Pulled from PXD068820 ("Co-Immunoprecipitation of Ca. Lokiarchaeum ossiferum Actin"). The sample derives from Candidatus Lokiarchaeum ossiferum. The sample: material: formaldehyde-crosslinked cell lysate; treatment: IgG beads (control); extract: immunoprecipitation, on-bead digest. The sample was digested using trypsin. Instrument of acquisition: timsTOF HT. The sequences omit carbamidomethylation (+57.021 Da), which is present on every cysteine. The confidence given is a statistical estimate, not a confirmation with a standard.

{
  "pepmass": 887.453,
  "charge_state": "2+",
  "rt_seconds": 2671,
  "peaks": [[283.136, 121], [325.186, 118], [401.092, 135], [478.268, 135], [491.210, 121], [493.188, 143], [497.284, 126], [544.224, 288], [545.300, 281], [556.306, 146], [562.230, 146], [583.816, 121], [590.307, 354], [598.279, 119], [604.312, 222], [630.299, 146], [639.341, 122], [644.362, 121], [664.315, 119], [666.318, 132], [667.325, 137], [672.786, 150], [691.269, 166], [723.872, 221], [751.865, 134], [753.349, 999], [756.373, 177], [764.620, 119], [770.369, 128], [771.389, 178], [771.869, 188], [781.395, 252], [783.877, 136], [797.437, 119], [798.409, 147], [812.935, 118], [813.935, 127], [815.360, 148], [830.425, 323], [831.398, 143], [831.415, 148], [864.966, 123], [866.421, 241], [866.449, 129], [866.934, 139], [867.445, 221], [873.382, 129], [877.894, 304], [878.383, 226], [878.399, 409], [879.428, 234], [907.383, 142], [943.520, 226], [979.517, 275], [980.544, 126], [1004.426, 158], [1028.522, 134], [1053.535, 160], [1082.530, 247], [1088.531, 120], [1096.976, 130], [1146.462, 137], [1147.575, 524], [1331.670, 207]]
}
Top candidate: LTTNGESQLDAVLQER
Est. probability: 0.90
PTMs: none
Formula: C73H124N22O29
Calculated mass: 1772.8905 Da
Intensity explained: 14%
Bond coverage: 4 of 15
Observed mass: 1772.891 Da
Order taken from the database: L1-Q8, D10-A11, L13-R16
Identified fragments: y4 = 545.300 | b6-H2O = 598.279 | y5 = 644.362 | y12-NH3 2+ = 664.315 | y14-H2O 2+ = 771.389 | y14-NH3 2+ = 771.869 | y7 = 830.425 | b8 = 831.398 | y8 = 943.520